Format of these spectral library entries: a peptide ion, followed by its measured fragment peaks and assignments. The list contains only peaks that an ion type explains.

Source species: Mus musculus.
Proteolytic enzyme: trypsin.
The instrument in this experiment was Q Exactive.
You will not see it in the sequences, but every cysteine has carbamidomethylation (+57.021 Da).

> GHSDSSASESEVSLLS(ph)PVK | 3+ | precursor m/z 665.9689
129.102 [23] y1-H2O
130.086 [19] y1-NH3
147.113 [40] y1
169.133 [8] internal PV-CO
173.129 [20] internal SL-CO
175.070 [5] internal SS
183.113 [9] internal SL-H2O
189.087 [9] internal SE-CO
195.087 [29] b2
197.128 [8] internal PV
199.071 [56] internal SE-H2O
201.123 [17] internal SL
217.081 [44] internal SE
246.180 [5] y2
282.120 [7] b3
286.103 [20] b6++
343.233 [62] y3
412.256 [58] y4-H3PO4
466.163 [6] b5-H2O
484.176 [7] b5
510.225 [16] y4
525.339 [64] y5-H3PO4
553.199 [16] b6-H2O
571.210 [17] b6
614.249 [5] a7
623.318 [10] y5
624.237 [25] b7-H2O
638.418 [18] y6-H3PO4
642.249 [35] b7
711.271 [32] b8-H2O
725.453 [100] y7-H3PO4
729.280 [20] b8
736.401 [8] y6
823.432 [51] y7
840.307 [17] b9-H2O
858.320 [21] b9
922.496 [22] y8
927.346 [23] b10-H2O
953.562 [7] y9-H3PO4
1040.604 [6] y10-H3PO4
1056.385 [17] b11-H2O
1074.388 [30] b11
Assignment confidence: 0.99

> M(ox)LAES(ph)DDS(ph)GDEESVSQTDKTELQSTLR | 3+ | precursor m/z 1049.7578
173.093 [2] internal AE-CO
175.119 [19] y1
187.107 [3] internal SV
197.128 [24] b2-CH4SO
201.087 [3] internal AE
216.099 [4] internal SQ
233.132 [100] a2
245.076 [2] internal DE
259.093 [4] internal EE
261.127 [73] b2
268.165 [17] b3-CH4SO
288.202 [3] y2
332.164 [52] b3
389.253 [5] y3
397.210 [4] b4-CH4SO
476.283 [16] y4
587.302 [3] y10-NH3++
604.341 [17] y5
717.420 [21] y6
753.888 [10] y13++
754.391 [11] y13++ isotope
846.470 [18] y7
846.948 [10] y15++
847.453 [12] y15++ isotope
911.463 [4] y16++
947.514 [26] y8
966.988 [3] y17-H2O++
975.980 [5] y17++
1062.005 [8] y19++
1075.609 [18] y9
1096.522 [4] y20-H3PO4++
1145.514 [3] y20++
1154.048 [4] y21-H3PO4++
1190.639 [11] y10
1291.681 [14] y11
1295.059 [4] y23-H3PO4++
1419.753 [4] y12
1489.727 [4] y13-NH3
1506.765 [16] y13
1692.884 [5] y15
Assignment confidence: 0.99